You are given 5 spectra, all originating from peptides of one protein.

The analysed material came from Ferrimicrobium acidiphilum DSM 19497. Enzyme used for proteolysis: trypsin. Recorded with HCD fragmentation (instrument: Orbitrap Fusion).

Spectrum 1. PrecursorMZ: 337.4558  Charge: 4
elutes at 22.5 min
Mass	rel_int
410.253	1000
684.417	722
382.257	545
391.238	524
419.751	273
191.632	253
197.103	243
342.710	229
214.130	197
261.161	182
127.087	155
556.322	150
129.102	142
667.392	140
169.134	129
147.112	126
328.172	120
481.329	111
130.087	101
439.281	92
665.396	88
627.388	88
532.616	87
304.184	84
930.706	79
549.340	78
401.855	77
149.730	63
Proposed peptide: GRPVVGPGNRPLK [0.99]
Fragment ions: {"147.11": "y1", "627.39": "y5", "684.42": "y6", "342.71": "y6++", "391.24": "y7++", "261.16": "y7+++", "419.75": "y8++", "214.13": "b2", "410.25": "b4", "129.10": "y1-H2O", "130.09": "y1-NH3", "667.39": "y6-NH3", "197.10": "b2-NH3", "382.26": "a4", "328.17": "GNR internal"}

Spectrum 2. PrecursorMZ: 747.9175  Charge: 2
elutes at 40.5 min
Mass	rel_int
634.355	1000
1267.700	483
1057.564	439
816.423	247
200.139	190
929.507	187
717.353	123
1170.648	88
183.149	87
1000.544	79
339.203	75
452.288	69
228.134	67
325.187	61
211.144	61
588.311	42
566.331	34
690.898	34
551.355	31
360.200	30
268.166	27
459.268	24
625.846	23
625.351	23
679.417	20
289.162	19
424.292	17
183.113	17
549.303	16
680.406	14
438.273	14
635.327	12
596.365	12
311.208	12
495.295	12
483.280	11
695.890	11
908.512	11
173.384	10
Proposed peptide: NLPIGAIVEEVANR [0.99]
Fragment ions: {"289.16": "y2", "360.20": "y3", "459.27": "y4", "588.31": "y5", "717.35": "y6", "816.42": "y7", "929.51": "y8", "1000.54": "y9", "1057.56": "y10", "1170.65": "y11", "1267.70": "y12", "634.36": "y12++", "690.90": "y13++", "228.13": "b2", "325.19": "b3", "438.27": "b4", "495.30": "b5", "566.33": "b6", "679.42": "b7", "625.35": "y12-H2O++", "625.85": "y12-NH3++", "549.30": "b6-NH3", "200.14": "a2", "183.15": "LP-CO internal", "211.14": "LP internal", "268.17": "PIG internal", "339.20": "PIGA internal", "452.29": "PIGAI internal", "551.36": "PIGAIV internal"}

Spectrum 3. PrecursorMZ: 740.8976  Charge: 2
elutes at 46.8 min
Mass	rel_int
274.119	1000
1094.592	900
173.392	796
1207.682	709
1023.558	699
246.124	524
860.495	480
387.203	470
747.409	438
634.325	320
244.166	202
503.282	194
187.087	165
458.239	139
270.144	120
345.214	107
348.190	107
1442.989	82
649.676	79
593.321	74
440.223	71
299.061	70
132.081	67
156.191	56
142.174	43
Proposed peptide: SWLAYLLMGTTPK [0.99]
Fragment ions: {"244.17": "y2", "345.21": "y3", "503.28": "y5", "634.33": "y6", "747.41": "y7", "860.50": "y8", "1023.56": "y9", "1094.59": "y10", "1207.68": "y11", "274.12": "b2", "387.20": "b3", "458.24": "b4", "246.12": "a2", "348.19": "LAY internal"}

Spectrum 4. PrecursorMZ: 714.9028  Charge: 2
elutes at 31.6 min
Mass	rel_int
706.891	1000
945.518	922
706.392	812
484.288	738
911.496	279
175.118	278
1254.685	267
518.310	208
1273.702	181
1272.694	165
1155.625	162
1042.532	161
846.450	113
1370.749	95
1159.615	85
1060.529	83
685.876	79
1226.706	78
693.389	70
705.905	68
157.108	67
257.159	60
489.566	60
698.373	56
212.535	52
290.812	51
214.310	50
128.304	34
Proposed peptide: RLVDVAQEMIVR [0.99]
Fragment ions: {"175.12": "y1", "518.31": "y4", "846.45": "y7", "945.52": "y8", "1159.62": "y10", "1272.69": "y11", "484.29": "b4", "911.50": "b8", "1042.53": "b9", "1155.63": "b10", "1254.69": "b11", "157.11": "y1-H2O", "257.16": "y2-NH3", "705.91": "precursor-H2O++", "706.39": "precursor-NH3++", "706.89": "precursor-NH3++ isotope", "1273.70": "y11 isotope"}

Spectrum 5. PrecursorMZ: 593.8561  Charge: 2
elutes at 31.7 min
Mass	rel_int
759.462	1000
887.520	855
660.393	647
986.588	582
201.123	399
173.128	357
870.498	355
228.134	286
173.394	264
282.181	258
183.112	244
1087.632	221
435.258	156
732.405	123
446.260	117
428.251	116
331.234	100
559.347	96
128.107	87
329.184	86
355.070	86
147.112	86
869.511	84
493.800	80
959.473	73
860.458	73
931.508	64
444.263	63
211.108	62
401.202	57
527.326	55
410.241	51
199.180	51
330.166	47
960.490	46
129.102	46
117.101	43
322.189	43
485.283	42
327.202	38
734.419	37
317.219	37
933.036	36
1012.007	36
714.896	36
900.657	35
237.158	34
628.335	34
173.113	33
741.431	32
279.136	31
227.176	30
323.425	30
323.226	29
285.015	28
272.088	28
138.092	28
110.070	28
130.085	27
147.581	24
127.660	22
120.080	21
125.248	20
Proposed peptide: VTVQVTLDAIK [0.99]
Fragment ions: {"147.11": "y1", "331.23": "y3", "446.26": "y4", "559.35": "y5", "660.39": "y6", "759.46": "y7", "887.52": "y8", "444.26": "y8++", "986.59": "y9", "493.80": "y9++", "1087.63": "y10", "201.12": "b2", "428.25": "b4", "129.10": "y1-H2O", "130.09": "y1-NH3", "322.19": "y6-NH3++", "869.51": "y8-H2O", "870.50": "y8-NH3", "435.26": "y8-H2O++", "485.28": "y9-NH3++", "183.11": "b2-H2O", "282.18": "b3-H2O", "410.24": "b4-H2O", "173.13": "a2", "228.13": "VQ internal", "327.20": "VQV internal", "329.18": "TVQ internal", "330.17": "TLD internal", "401.20": "TLDA internal"}

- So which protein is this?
  DNA-directed RNA polymerase subunit beta' (rpoC, A0A0D8FX28).

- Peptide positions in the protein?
  SWLAYLLMGTTPK (112-124), GRPVVGPGNRPLK (407-419), NLPIGAIVEEVANR (684-697), VTVQVTLDAIK (701-711), RLVDVAQEMIVR (872-883).

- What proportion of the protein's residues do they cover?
  Out of 1281 residues, 63; that is 5%.